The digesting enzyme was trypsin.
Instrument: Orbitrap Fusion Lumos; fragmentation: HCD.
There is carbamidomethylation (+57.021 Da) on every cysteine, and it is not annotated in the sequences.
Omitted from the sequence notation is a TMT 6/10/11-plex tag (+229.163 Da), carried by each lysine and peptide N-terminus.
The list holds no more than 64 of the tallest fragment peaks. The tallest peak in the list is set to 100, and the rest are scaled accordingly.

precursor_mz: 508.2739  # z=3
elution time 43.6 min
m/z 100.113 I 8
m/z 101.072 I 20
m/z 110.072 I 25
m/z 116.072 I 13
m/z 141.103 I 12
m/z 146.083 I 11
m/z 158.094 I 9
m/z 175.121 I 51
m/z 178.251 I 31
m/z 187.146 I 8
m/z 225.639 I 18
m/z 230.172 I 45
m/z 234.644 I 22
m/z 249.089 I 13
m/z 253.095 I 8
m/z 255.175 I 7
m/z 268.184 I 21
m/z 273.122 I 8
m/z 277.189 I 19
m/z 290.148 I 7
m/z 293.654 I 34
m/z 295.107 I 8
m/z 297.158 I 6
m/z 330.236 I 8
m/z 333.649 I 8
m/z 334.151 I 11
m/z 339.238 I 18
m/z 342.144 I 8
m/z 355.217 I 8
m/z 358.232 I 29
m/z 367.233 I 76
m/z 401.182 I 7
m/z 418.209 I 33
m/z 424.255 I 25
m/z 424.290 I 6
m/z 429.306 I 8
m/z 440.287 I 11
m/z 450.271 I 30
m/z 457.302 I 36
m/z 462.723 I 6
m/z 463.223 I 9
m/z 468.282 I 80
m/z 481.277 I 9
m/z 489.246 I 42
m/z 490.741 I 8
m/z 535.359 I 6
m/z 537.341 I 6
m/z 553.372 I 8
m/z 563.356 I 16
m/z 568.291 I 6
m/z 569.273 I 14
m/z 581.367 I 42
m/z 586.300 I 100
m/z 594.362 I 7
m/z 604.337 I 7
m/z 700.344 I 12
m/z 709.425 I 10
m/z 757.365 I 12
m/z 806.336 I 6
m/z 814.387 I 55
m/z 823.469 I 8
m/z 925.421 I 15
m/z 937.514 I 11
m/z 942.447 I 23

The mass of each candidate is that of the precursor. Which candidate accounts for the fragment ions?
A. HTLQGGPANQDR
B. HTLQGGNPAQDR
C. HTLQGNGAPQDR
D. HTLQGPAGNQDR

Option: B; peptide: HTLQGGNPAQDR. The number of matched b and y ions is 14 for A, 18 for B, 15 for C and 12 for D.

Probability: 99%
What each peak is: y1 at 175.121, y2 at 290.148, y3 at 418.209, y4 at 489.246, y5 at 586.300, y5 2+ at 293.654, y6 at 700.344, y7 at 757.365, y8 at 814.387, y9 at 942.447, b1 at 367.233, b2 at 468.282, b2 2+ at 234.644, b3 at 581.367, b4 at 709.425, b4 2+ at 355.217, b6 at 823.469, b7 at 937.514, y1-NH3 at 158.094, y2-NH3 at 273.122, y3-NH3 at 401.182, y5-H2O at 568.291, y5-NH3 at 569.273, y9-NH3 at 925.421, y9-H2O 2+ at 462.723, b2-H2O at 450.271, b2-H2O 2+ at 225.639, b3-H2O at 563.356, a1 at 339.238, a2 at 440.287, a3 at 553.372, int(PAQ) at 297.158, imm. Q at 101.072, imm. H at 110.072, cleaved tag at 230.172